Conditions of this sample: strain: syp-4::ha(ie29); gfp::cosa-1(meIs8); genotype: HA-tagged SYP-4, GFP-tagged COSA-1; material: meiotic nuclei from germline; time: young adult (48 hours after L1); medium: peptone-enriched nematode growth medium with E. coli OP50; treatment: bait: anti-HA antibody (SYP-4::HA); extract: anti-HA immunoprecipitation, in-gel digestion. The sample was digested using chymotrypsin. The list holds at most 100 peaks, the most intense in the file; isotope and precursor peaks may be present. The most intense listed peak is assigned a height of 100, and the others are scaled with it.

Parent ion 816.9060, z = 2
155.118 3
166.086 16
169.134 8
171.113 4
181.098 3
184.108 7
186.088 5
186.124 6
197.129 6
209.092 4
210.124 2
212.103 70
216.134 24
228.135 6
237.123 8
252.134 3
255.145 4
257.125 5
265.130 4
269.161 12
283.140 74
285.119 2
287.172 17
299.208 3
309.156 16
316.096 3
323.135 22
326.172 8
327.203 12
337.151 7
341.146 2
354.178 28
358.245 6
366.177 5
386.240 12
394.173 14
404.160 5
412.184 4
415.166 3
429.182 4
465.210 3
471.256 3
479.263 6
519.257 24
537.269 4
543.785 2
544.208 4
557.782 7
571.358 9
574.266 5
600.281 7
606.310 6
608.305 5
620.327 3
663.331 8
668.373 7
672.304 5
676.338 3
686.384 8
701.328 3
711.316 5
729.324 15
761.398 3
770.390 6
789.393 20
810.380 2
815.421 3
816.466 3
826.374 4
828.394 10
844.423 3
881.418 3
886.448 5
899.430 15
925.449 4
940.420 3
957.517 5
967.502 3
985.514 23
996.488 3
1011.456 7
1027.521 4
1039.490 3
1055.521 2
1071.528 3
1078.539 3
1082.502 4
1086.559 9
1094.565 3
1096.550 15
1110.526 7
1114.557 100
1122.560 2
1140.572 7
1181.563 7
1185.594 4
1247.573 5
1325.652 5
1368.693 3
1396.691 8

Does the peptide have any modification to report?
No, there is none to report.

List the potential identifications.
- SKAVGKDCPVEPNAAF | 99%

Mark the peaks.
y1+ 166.086, b2+ 216.134, AVG internal 228.135, y2+ 237.123, NAA internal 257.125, b3-H2O+ 269.161, PNA internal 283.140, b3+ 287.172, KAV internal 299.208, DCP internal 316.096, EPN-H2O internal 323.135, PVE internal 326.172, EPN internal 341.146, PNAA internal 354.178, a4+ 358.245, b4+ 386.240, GKDC internal 404.160, EPNA internal 412.184, DCPV internal 415.166, CPVE internal 429.182, y5+ 519.257, PVEPN internal 537.269, b11++ 557.782, b6+ 571.358, b12++ 606.310, PVEPNA internal 608.305, b13++ 663.331, b7-H2O+ 668.373, b7+ 686.384, a8+ 761.398, b8+ 789.393, y8+ 844.423, b9+ 886.448, a10+ 957.517, b10-H2O+ 967.502, b10+ 985.514, a11+ 1086.559, b11-H2O+ 1096.550, b11+ 1114.557, y12+ 1247.573, b13+ 1325.652, a14+ 1368.693, b14+ 1396.691

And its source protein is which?
Glutamate dehydrogenase (gdh-1, Q23621), residues 456 to 471.

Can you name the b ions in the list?
b2, b3, b4, b6, b7, b8, b9, b10, b11, b12, b13 and b14.

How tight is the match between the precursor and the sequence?
With a calculated m/z of 816.9061, the error comes to -0.2 ppm.

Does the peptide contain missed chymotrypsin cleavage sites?
No, none.